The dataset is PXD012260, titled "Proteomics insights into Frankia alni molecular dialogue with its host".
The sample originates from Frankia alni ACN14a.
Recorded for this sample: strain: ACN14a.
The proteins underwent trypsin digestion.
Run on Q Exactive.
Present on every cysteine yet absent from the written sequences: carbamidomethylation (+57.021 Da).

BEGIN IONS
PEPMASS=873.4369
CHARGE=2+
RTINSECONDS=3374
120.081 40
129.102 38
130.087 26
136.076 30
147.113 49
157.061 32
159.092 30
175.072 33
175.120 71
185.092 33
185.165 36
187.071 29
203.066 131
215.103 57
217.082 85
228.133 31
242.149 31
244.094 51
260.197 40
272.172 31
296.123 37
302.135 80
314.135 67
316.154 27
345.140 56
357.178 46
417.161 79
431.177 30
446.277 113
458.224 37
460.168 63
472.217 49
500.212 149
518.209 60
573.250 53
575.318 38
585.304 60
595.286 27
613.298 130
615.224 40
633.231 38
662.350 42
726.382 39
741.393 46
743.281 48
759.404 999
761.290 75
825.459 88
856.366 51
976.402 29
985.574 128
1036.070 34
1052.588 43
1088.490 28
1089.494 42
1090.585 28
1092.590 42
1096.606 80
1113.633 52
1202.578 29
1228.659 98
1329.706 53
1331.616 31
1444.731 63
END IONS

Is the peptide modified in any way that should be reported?
No.

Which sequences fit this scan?
SDVDTDQIIPSEWLK
Certainty: almost certain, 99%

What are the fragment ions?
147.113	y1 +K
260.197	y2 +L
446.277	y3 +W
575.318	y4 +E
662.350	y5 +S
759.404	y6 +P
985.574	y8 +II
1113.633	y9 +Q
1228.659	y10 +D
1329.706	y11 +T
1444.731	y12 +D
203.066	b2 +SD
302.135	b3 +V
417.161	b4 +D
518.209	b5 +T
633.231	b6 +D
761.290	b7 +Q
129.102	y1-H2O
130.087	y1-NH3
741.393	y6-H2O
1096.606	y9-NH3
615.224	b6-H2O
743.281	b7-H2O
856.366	b8-H2O
175.072	a2
185.092	PS internal
215.103	DV internal
217.082	DT internal
242.149	QI internal
244.094	DQ internal
296.123	PSE-H2O internal
314.135	PSE internal
345.140	TDQ internal
357.178	DQI internal
431.177	DVDT internal
458.224	TDQI internal
460.168	DTDQ internal
500.212	PSEW internal
613.298	PSEWL internal
159.092	imm W

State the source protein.
3-isopropylmalate dehydratase small subunit (leuD, Q0RDK8), residues 17 to 31.

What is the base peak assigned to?
mz=759.404; ion=y6; description=the last 6 residues (PSEWLK), charge 1+

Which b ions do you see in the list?
b2, b3, b4, b5, b6 and b7.